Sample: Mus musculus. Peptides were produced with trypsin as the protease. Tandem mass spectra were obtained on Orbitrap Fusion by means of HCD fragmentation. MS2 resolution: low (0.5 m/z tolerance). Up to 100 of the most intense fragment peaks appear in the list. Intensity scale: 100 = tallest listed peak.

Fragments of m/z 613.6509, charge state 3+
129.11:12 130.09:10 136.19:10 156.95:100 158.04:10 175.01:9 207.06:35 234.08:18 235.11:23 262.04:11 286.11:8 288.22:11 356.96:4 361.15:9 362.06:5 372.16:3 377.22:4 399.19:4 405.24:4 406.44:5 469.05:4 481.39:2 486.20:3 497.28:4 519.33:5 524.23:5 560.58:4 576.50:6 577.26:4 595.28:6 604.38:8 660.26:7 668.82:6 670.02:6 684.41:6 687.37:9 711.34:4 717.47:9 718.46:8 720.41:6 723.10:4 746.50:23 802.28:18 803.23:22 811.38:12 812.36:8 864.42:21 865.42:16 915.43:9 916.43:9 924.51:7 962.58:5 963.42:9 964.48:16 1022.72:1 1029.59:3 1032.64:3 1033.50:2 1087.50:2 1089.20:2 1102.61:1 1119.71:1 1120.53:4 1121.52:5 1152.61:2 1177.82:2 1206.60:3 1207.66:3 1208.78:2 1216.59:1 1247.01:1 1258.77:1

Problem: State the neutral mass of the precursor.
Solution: 1837.931 Da, found by subtracting 1.00728 from the m/z and multiplying the difference by 3.

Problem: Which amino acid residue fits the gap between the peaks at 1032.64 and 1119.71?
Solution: Gap: 87.07 | Match: serine (S) | Residue mass: 87.03

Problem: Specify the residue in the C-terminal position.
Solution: Lysine, K.

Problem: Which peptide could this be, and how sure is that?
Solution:
- SFLGDLSSASDKLIEEK (98%)

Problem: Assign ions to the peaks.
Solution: {"481.39": "y8^2", "1032.64": "y9", "1119.71": "y10", "560.58": "y10^2", "1206.60": "y11", "660.26": "y12^2", "746.50": "y14^2", "803.23": "y15^2", "235.11": "b2", "720.41": "b7", "129.11": "y1-H2O", "207.06": "a2", "377.22": "a4", "1033.50": "y9 13C", "1207.66": "y11 13C"}

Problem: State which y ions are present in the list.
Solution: y8, y9, y10, y11, y12, y14 and y15.